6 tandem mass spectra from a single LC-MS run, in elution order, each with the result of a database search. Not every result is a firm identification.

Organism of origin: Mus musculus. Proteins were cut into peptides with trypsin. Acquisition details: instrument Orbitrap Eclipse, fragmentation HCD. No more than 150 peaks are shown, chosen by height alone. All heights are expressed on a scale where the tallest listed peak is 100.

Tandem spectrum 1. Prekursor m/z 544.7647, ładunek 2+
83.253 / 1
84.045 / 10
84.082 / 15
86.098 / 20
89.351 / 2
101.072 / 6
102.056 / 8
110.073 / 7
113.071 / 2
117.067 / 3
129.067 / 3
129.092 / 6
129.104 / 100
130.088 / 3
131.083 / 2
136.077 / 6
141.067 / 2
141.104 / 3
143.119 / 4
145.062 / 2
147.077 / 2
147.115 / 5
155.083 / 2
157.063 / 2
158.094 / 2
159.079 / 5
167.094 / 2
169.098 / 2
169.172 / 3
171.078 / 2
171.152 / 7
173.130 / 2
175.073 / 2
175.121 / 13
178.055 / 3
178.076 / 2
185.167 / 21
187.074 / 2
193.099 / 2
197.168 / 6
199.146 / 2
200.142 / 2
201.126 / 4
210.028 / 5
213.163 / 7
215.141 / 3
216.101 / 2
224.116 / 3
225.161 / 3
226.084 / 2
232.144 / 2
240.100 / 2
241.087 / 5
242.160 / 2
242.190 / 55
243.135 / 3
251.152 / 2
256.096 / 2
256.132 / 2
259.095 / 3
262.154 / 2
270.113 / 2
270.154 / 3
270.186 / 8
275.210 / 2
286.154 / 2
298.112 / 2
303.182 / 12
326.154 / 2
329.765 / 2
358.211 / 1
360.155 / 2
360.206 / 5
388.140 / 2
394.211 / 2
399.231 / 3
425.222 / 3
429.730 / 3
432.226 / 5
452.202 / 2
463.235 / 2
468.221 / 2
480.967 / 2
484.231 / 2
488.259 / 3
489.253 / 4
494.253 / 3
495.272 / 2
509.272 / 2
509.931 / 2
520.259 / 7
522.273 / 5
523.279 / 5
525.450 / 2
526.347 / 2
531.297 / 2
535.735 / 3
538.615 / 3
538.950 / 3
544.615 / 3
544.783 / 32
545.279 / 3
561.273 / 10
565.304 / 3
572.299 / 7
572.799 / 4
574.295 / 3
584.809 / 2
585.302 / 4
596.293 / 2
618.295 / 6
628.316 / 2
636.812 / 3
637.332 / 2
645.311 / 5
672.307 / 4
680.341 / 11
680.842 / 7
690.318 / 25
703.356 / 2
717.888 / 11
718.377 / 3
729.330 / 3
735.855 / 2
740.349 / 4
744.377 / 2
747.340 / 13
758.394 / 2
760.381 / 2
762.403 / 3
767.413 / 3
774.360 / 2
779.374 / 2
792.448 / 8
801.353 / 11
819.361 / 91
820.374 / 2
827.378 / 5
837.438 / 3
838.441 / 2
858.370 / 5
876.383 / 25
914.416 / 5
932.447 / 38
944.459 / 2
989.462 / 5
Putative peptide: [+57.0215]-VLEEEEQR
Probability: 0.65
Alternative assignments: another sequence or form - 0.35
Observed mass: 1087.515 Da
Matched peaks: imm. E-H2O 84.045, imm. L/I 86.098, imm. Q 101.072, imm. E 102.056, a1 129.104, y1-NH3 158.094, y1 175.121, int(EE-H2O) 241.087, a2 242.190, int(EE) 259.095, b2 270.186, y2-NH3 286.154, y2 303.182, int(EEE) 388.140, b3 399.231, y3 432.226, y4 561.273, y5-H2O 672.307, y5 690.318, y6-H2O 801.353, y6 819.361, b7 914.416, y7 932.447

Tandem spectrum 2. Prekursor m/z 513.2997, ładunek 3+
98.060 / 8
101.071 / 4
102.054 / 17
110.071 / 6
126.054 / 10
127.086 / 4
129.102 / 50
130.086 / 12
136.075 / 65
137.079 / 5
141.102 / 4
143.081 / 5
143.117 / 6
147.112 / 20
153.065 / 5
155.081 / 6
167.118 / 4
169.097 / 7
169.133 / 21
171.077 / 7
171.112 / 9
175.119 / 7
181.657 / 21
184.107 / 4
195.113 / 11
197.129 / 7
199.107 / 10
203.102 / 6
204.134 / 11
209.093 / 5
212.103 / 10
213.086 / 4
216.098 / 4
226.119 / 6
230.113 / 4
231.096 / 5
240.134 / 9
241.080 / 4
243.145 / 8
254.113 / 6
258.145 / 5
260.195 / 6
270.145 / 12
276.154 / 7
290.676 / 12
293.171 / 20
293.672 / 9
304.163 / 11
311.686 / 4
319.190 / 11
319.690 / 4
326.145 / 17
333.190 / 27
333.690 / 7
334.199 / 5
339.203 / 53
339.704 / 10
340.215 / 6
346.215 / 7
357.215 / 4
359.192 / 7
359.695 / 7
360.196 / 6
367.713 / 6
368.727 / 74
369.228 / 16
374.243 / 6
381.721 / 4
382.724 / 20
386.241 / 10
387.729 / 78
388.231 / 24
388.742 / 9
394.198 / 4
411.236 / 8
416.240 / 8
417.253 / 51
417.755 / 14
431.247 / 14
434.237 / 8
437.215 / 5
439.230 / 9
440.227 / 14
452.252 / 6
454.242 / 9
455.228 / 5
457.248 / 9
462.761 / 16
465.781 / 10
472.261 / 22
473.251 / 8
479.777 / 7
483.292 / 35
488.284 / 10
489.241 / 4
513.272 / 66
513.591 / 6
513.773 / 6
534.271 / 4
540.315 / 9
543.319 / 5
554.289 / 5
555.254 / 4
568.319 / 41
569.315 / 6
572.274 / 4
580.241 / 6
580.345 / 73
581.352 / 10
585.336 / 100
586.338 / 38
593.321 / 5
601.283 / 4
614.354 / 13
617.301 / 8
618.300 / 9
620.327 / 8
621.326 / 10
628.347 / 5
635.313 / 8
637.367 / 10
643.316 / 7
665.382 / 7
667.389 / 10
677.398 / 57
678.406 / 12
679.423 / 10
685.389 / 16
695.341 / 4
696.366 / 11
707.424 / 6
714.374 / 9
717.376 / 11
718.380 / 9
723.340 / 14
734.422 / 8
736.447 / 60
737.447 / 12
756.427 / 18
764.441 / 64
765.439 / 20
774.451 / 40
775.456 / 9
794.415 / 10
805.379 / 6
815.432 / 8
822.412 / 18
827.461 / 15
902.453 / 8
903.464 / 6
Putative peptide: [+57.0215]-RPEKPVPPPPPAAK
Probability: 0.45
Alternative assignments: RPE[+57.0215]KPVPPPPPAAK - 0.25; another sequence or form - 0.30
Too few site-determining ions to place the modification firmly.
Observed mass: 1536.877 Da
Matched peaks for the leading candidate: imm. E 102.054, y1-H2O 129.102, y1-NH3 130.086, y1 147.112, b3-NH3++ 212.103, int(PAA) 240.134, b4-NH3++ 276.154, y6++ 290.676, b2-H2O 293.171, b5++ 333.190, b5++ M+1 333.690, y7++ 339.203, y7++ M+1 339.704, b6++ 382.724, y4 386.241, y8++ 387.729, y8++ M+1 388.231, b7++ 431.247, int(PPPAA) 434.237, b3 440.227, int(PEKP) 452.252, b8++ 479.777, y5 483.292, int(PVPPP) 488.284, b4 568.319, y6 580.345, y6 M+1 581.352, int(PVPPPP) 585.336, int(PVPPPP) M+1 586.338, y12++ 614.354, y7 677.398, y7 M+1 678.406, a6 736.447, a6 M+1 737.447, b6 764.441, b6 M+1 765.439, y8 774.451, y8 M+1 775.456

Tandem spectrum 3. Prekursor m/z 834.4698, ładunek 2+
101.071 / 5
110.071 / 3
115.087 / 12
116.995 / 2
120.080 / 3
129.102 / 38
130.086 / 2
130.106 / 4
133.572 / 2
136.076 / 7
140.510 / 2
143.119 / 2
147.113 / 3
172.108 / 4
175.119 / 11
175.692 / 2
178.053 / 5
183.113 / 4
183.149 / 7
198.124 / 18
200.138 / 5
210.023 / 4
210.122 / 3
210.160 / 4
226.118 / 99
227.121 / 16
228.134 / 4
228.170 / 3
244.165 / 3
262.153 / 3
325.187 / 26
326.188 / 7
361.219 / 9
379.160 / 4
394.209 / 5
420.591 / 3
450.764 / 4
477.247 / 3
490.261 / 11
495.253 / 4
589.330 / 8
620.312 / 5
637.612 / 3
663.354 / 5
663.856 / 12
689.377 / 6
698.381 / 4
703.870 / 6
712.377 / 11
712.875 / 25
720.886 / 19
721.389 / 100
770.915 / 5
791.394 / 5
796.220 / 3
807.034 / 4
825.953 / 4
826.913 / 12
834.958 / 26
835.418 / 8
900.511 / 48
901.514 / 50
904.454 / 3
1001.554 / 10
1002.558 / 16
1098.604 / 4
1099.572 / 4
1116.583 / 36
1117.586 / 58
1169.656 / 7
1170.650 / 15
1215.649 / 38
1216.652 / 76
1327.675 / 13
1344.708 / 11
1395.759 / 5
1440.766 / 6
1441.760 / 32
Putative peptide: KVPQVS[+27.9949]TPTLVEVSR
Probability: 0.85
Alternative assignments: another sequence or form - 0.15
Formula: C73H126N20O24
Matched intensity: 32%
Backbone bonds with an ion: 10 of 14
Observed mass: 1666.925 Da
Order not fixed by the main ion series: K1-V2, P3-Q4, P8-L10
Matched peaks: imm. Q 101.071, y1 175.119, b2-H2O 210.160, b2 228.170, y2 262.153, int(VPQ) 325.187, int(VPQ) M+1 326.188, y3 361.219, y8++ 450.764, y4 490.261, y5 589.330, y12-H2O++ 663.354, y12-NH3++ 663.856, y13-NH3++ 712.377, y13++ 720.886, p-NH3++ 825.953, y8 900.511, y8 M+1 901.514, y9 1001.554, y10-NH3 1099.572, y10 1116.583, y11 1215.649, y13 1440.766

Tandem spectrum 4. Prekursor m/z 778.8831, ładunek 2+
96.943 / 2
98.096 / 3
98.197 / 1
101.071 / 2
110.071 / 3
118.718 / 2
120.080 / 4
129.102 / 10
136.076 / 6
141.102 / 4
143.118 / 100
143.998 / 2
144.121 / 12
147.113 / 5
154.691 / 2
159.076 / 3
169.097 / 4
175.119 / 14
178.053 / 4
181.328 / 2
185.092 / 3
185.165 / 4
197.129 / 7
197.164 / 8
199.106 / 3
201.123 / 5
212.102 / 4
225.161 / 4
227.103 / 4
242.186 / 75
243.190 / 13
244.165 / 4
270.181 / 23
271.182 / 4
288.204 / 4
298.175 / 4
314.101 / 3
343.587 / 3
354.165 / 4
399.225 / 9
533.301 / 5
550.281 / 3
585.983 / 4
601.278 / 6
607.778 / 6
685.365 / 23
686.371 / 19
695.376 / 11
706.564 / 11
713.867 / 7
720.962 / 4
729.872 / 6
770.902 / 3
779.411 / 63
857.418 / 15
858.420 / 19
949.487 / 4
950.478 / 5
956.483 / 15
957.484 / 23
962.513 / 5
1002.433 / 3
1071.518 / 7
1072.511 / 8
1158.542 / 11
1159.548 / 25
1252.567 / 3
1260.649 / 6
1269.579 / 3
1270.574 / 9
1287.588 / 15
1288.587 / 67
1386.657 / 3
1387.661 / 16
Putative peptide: [+57.0215]-IVESDVGDSFYIR
Probability: 0.85
Alternative assignments: another sequence or form - 0.15
Formula: C69H105N17O24
Matched intensity: 48%
Backbone bonds with an ion: 9 of 12
Species: Mus musculus
Observed mass: 1555.752 Da
Order not fixed by the main ion series: G7-D8, S9-Y11
Matched peaks: imm. F 120.080, imm. Y 136.076, a1 143.118, a1 M+1 144.121, y1 175.119, a2 242.186, a2 M+1 243.190, b2 270.181, b2 M+1 271.182, y2 288.204, b3 399.225, b5 601.278, y5 685.365, y5 M+1 686.371, y7 857.418, y8 956.483, y9 1071.518, y10 1158.542, b11 1269.579, y11-NH3 1270.574, y11 1287.588, y12 1386.657

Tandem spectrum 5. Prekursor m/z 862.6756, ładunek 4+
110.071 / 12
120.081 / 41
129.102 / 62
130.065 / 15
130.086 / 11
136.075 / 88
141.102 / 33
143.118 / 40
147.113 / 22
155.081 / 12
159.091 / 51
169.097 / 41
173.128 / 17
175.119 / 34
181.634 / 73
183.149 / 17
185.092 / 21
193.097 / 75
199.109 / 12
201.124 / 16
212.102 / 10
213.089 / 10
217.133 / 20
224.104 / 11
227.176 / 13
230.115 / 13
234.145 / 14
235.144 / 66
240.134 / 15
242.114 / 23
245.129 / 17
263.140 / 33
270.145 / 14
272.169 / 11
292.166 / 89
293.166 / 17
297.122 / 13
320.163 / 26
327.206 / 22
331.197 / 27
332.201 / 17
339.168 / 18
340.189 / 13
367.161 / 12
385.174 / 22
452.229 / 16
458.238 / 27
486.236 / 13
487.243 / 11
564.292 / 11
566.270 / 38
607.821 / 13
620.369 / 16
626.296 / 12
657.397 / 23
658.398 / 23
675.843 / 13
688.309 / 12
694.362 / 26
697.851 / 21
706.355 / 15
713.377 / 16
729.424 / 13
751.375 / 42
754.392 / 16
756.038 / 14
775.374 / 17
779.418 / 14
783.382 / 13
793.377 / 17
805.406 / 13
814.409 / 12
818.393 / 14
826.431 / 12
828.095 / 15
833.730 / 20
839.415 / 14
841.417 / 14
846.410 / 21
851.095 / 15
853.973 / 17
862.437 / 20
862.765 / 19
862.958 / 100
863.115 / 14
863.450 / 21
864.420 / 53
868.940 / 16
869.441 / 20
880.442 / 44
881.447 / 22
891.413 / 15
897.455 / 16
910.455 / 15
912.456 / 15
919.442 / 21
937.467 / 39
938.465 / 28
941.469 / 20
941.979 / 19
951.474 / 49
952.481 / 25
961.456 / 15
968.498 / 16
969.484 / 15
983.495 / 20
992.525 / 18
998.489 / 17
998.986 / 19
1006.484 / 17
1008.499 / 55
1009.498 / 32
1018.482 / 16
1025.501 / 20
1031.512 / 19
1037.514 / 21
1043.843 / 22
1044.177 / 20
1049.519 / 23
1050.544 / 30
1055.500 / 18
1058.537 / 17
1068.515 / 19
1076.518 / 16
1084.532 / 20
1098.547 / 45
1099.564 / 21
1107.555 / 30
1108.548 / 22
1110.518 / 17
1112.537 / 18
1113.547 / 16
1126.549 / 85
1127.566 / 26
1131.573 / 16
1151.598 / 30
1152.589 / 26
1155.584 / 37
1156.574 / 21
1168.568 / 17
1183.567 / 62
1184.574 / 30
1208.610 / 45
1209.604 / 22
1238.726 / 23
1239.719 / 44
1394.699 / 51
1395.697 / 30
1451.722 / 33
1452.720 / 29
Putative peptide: YVLTGRYD[+57.0215]SAPATDGSGTALGWTVAWKNNYR
Probability: 0.55
Alternative assignments: [+57.0215]-YVLTGRYDSAPATDGSGTALGWTVAWKNNYR - 0.10; another sequence or form - 0.35
Too few site-determining ions to place the modification firmly.
Observed mass: 3446.673 Da
Matched peaks for the leading candidate: imm. Y 136.075, imm. W 159.091, y1 175.119, int(GTA-H2O) 212.102, int(GTA) 230.115, a2 235.144, int(APA) 240.134, b2-H2O 245.129, b2 263.140, int(PAT) 270.145, y5-NH3++ 339.168, int(PATD) 385.174, y3 452.229, int(LGWT) 458.238, y4 566.270, y5 694.362, y11++ 697.851, y12++ 754.392, b14-H2O++ 775.374, y15++ 868.940, y15++ M+1 869.441, y6 880.442, y6 M+1 881.447, y16++ 912.456, y7 951.474, y7 M+1 952.481, b27+++ 961.456, y18++ 998.489, y18++ M+1 998.986, b20-H2O++ 1018.482, b8 1025.501, b29+++ 1037.514, y8 1050.544, y20++ 1084.532, b9 1112.537, b9 M+1 1113.547, y9 1151.598, a10 1155.584, y22++ 1168.568, b10 1183.567, b10 M+1 1184.574, y11 1394.699, y11 M+1 1395.697

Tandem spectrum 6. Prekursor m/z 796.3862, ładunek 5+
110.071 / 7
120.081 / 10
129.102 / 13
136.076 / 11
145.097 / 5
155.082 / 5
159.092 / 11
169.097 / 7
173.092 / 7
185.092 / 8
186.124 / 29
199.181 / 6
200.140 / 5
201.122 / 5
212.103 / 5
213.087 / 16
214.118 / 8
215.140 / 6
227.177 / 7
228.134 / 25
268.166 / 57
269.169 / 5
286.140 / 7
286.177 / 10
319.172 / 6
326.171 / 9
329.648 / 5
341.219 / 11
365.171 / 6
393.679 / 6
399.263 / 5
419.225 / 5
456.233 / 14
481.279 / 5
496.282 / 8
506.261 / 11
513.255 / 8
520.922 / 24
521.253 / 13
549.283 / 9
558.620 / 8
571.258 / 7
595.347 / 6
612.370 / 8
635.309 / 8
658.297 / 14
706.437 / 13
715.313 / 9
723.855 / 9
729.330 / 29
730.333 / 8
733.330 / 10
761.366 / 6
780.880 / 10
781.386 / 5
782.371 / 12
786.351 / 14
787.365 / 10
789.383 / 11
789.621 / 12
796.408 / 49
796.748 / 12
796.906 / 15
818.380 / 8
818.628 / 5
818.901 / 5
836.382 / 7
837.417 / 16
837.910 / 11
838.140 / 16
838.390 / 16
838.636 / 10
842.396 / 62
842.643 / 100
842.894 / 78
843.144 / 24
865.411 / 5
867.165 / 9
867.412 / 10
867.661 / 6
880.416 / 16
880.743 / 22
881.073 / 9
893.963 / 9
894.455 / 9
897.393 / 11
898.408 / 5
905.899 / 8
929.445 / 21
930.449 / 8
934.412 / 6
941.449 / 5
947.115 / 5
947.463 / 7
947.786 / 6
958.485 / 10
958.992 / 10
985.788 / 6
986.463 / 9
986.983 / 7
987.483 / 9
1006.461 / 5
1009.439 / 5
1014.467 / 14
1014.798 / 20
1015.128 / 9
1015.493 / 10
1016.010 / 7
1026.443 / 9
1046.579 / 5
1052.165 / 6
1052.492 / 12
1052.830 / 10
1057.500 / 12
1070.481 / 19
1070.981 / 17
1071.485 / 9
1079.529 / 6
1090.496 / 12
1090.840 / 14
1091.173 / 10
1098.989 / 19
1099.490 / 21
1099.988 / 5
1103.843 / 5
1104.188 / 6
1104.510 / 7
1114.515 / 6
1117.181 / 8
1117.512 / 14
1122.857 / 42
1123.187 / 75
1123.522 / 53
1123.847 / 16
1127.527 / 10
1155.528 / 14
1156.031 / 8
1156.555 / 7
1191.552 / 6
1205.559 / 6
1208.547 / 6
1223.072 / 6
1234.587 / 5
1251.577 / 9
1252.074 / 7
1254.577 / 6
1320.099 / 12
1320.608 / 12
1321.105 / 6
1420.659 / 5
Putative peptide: ATLLNVPDLSDSIH[+57.0215]SANASERDDISEIQSLASDHSGR
Probability: 0.05
Alternative assignments: ATLLNVPDLSDSIHSANASERD[+57.0215]DISEIQSLASDHSGR - 0.05; ATLLNVPDLSDSIHSANASERDD[+57.0215]ISEIQSLASDHSGR - 0.05; ATLLNVPDLSDSIHSANASERDDISE[+57.0215]IQSLASDHSGR - 0.05; another sequence or form - 0.80
Too few site-determining ions to place the modification firmly.
Observed mass: 3976.895 Da
Matched peaks for the leading candidate: imm. H 110.071, a2 145.097, b2-H2O 155.082, b2 173.092, b3-H2O 268.166, b3-H2O M+1 269.169, b3 286.177, y3 319.172, int(PDL) 326.171, y6++ 329.648, int(LLN) 341.219, y7++ 365.171, b4 399.263, y4 456.233, b5-NH3 496.282, y5 571.258, b6-NH3 595.347, b6 612.370, y6 658.297, y7 729.330, y7 M+1 730.333, b16-H2O++ 837.417, y8 842.396, y16++ 865.411, y24+++ 880.416, y24+++ M+1 880.743, y24+++ M+2 881.073, y9 929.445, y9 M+1 930.449, y26+++ 947.115, y28+++ 1014.467, y28+++ M+1 1014.798, y28+++ M+2 1015.128, y29+++ 1052.165, y29+++ M+1 1052.492, y29+++ M+2 1052.830, y10 1057.500, y30+++ 1090.496, y30+++ M+1 1090.840, y30+++ M+2 1091.173, y31+++ 1122.857, y31+++ M+1 1123.187, y31+++ M+2 1123.522, y31+++ M+3 1123.847, y23++ 1223.072, y24++ 1320.099, y24++ M+1 1320.608, y24++ M+2 1321.105